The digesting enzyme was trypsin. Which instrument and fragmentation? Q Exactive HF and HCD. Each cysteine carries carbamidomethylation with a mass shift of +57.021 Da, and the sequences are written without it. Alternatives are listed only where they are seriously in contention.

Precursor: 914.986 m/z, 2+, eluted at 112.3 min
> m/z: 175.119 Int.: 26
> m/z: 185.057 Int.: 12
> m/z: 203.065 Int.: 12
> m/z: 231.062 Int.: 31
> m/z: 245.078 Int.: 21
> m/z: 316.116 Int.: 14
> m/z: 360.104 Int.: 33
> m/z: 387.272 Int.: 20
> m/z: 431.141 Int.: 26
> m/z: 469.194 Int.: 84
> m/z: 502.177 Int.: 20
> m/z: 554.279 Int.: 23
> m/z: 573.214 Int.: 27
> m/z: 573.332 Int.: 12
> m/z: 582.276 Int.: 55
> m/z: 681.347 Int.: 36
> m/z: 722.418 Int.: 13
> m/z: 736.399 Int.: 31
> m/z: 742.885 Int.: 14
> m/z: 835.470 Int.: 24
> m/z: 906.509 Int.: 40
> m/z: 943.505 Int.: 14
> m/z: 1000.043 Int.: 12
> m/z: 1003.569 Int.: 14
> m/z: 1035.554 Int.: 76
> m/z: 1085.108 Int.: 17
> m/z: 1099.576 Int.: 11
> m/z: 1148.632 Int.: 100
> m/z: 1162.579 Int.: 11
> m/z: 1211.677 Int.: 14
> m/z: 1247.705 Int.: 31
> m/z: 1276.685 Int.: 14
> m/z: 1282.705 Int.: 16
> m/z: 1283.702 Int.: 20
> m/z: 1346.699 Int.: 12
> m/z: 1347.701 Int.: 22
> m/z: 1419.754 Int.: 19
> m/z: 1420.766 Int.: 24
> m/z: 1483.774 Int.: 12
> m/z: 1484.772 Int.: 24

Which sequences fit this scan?
[Gln->pyro-Glu]-QLEDLVIEAVYADVLR, near certain

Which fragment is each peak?
175.12: y1
245.08: int ED
387.27: y3
469.19: b4
573.33: y5
582.28: b5
681.35: b6
736.40: y6
835.47: y7
906.51: y8
1035.55: y9
1148.63: y10
1247.71: y11

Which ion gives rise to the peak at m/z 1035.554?
Peak m/z 1035.554 -> y9: the last 9 residues (EAVYADVLR), charge 1+.

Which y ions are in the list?
y1, y3, y5, y6, y7, y8, y9, y10 and y11.